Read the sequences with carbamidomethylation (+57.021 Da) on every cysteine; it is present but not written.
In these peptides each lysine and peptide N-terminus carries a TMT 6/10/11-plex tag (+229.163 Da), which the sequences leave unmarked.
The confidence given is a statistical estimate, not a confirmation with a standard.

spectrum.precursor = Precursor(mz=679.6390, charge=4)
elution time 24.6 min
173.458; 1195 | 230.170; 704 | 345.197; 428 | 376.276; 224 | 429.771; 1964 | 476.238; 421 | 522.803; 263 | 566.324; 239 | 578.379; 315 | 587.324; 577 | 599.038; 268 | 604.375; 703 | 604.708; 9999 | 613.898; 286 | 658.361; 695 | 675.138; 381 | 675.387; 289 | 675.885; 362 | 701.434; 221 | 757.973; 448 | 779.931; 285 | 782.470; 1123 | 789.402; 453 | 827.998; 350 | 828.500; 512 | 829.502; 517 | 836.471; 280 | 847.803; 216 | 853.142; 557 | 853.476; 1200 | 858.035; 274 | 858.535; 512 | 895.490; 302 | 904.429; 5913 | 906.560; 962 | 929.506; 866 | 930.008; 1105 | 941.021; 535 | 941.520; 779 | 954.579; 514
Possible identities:
1. DIEAMDPSILKGEPATGKR	almost certain
Elemental formula: C110[13C]12H206N27[15N]3O36S
Calculated monoisotopic mass: 2714.5245 Da
Bonds covered: 10 of 18
Organism: Homo sapiens
Observed mass: 2714.527 Da
Order not fixed by the main ion series: I2-E3, S8-I9, G12-E13, P14-R19
Assignments: whole tag = 230.170, b1 = 345.197, y6++ = 429.771, y8++ = 522.803, b3 = 587.324, y13+++ = 604.708, b4 = 658.361, precursor-H2O++++ = 675.138, precursor-NH3++++ = 675.387, y9++ = 701.434, y10++ = 757.973, b5 = 789.402, b11++ = 836.471, y12++ = 858.035, y6 = 858.535, b6 = 904.429, y13++ = 906.560, b13++ = 929.506, b13++ M+1 = 930.008

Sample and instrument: Sample: Homo sapiens. The sample: material: sperm from semen; clinical group: normal. Digested with trypsin. Instrument: Orbitrap Fusion; fragmentation: HCD.